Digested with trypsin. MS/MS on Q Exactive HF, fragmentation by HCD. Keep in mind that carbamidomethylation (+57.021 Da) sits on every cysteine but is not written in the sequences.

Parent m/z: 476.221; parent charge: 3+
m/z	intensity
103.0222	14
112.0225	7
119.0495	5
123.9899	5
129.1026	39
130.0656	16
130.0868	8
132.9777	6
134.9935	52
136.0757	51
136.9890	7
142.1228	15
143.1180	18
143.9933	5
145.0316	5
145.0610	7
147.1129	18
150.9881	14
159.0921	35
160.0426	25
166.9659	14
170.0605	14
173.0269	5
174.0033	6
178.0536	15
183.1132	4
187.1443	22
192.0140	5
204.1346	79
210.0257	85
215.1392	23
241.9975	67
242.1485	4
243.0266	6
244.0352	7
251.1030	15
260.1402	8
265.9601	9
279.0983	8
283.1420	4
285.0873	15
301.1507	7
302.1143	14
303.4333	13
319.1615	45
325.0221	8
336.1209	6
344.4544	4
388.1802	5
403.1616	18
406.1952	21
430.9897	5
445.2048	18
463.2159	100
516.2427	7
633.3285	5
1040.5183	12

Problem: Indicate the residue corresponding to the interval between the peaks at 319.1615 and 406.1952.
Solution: Gap of 87.0337 observed, consistent with residue mass 87.0320 for serine (S).

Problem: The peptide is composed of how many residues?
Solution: 13 amino acid residues.

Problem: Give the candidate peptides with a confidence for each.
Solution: ITWDYDGIGSN(deam)GK - very high, 99%

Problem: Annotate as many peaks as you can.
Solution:
| m/z | ion |
|---|---|
| 129.1026 | y1-18 |
| 130.0868 | y1-17 |
| 136.0757 | Y immonium |
| 145.0610 | internal GS |
| 147.1129 | y1 |
| 159.0921 | W immonium |
| 187.1443 | a2 |
| 204.1346 | y2 |
| 215.1392 | b2 |
| 251.1030 | internal DY-28 |
| 279.0983 | internal DY |
| 301.1507 | y3-18 |
| 302.1143 | internal WD |
| 319.1615 | y3 |
| 336.1209 | internal YDG |
| 388.1802 | y4-18 |
| 403.1616 | internal TWD |
| 406.1952 | y4 |
| 445.2048 | y5-18 |
| 463.2159 | y5 |
| 516.2427 | b4 |

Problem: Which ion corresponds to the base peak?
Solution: The m/z 463.2159 peak is y5, meaning the last 5 residues (GSNGK), charge 1+.